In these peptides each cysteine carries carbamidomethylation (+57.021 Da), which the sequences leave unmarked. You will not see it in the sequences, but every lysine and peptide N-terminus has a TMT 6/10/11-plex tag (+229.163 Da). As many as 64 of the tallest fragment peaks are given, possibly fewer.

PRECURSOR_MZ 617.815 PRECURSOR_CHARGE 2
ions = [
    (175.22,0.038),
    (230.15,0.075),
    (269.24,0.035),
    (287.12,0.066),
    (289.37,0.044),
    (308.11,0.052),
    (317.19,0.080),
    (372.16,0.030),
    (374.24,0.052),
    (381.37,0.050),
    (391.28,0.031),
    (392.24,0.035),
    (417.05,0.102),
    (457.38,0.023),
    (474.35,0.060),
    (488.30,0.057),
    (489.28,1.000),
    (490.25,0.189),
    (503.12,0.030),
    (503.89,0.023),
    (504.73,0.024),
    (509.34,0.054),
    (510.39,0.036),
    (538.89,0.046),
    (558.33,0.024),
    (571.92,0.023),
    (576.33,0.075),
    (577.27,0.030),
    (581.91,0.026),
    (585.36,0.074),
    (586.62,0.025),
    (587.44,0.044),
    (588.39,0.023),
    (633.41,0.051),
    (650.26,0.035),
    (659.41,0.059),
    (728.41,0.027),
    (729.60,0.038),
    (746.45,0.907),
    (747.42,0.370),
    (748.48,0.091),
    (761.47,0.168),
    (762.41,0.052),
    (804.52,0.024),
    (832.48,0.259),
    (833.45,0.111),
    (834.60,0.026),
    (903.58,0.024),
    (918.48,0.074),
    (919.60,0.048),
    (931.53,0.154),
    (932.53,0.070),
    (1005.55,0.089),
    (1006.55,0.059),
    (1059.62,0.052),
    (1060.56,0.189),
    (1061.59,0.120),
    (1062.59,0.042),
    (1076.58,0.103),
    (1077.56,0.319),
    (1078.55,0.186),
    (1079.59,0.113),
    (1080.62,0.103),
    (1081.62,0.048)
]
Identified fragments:
- y1+ +R, 175.22
- y4+ +AVE, 474.35
- y6+ +GQ, 659.41
- y7+ +S, 746.45
- y9+ +GD, 918.48
- b1+ +S, 317.19
- b2+ +G, 374.24
- b3+ +D, 489.28
- b4+ +S, 576.33
- b5+ +G, 633.41
- b6+ +Q, 761.47
- b7+ +A, 832.48
- b8+ +V, 931.53
- b9+ +E, 1060.56
- y2-NH3+, 287.12
- y4-NH3+, 457.38
- y5-NH3+, 585.36
- y7-H2O+, 728.41
- b4-H2O+, 558.33
- a1+, 289.37
- b3+ iso1, 490.25
- b4+ iso1, 577.27
- y7+ iso1, 747.42
- b6+ iso1, 762.41
- b7+ iso1, 833.45
- y9+ iso1, 919.60
- b8+ iso1, 932.53
- b9+ iso1, 1061.59
Candidates, best first:
#1 SGDSGQAVER 0.99
Modified residues: only the fixed ones | Monoisotopic mass: 1233.6152 Da | Bonds covered: 9 of 9 | Order not shown by the fragments: none

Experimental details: Sample: Pelagomonas calceolata. Protein cleavage by trypsin. Which instrument and fragmentation? LTQ Orbitrap Velos and CID. The fragment scans are low resolution (about ±0.5 m/z).